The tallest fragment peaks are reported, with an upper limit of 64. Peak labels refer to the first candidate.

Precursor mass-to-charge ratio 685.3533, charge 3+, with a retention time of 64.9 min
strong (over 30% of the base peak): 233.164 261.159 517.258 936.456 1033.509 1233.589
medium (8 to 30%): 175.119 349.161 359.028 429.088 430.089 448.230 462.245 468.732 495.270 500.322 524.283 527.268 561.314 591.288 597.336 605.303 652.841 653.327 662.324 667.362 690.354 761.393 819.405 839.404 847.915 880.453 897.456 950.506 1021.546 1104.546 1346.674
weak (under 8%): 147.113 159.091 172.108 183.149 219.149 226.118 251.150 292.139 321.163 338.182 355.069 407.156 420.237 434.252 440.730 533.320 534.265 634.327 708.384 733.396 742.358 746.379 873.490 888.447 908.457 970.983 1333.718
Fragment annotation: {"175.119": "y(1)+ +R", "338.182": "y(2)+ +Y", "524.283": "y(4)+ +SV", "653.327": "y(5)+ +E", "839.404": "y(6)+ +W", "936.456": "y(7)+ +P", "468.732": "y(7)++", "1033.509": "y(8)+ +P", "517.258": "y(8)++", "1104.546": "y(9)+ +A", "1233.589": "y(10)+ +E", "1346.674": "y(11)+ +L", "819.405": "y(14)++ +PGH", "847.915": "y(15)++ +G", "897.456": "y(16)++ +V", "970.983": "y(17)++ +F", "261.159": "b(2)+ +LF", "708.384": "b(7)+", "950.506": "b(9)+ +LE", "1021.546": "b(10)+ +A", "888.447": "y(16)-H2O++", "233.164": "a(2)+", "251.150": "internal-HL", "292.139": "internal-PGH", "349.161": "internal-GPGH", "534.265": "internal-PGHLE", "605.303": "internal-PGHLEA", "159.091": "immonium W"}
Top hit: LFVGPGHLEAPPWESVYR
Confidence: 0.99
Modifications: none; Calculated mass: 2053.0421 Da; Mass error: -2.0 ppm; Residues the ladder does not order: P5-H7, S15-V16

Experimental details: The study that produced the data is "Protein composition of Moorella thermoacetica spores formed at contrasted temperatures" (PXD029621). Species: Moorella thermoacetica ATCC 39073. The sample: strain: ATCC 39073; material: spores; treatment: sporulation at 55 °C; medium: meat liver agar; extract: total spore protein extract. The proteins were cleaved with trypsin. Instrument used: Exactive Plus. Fragmentation used: HCD.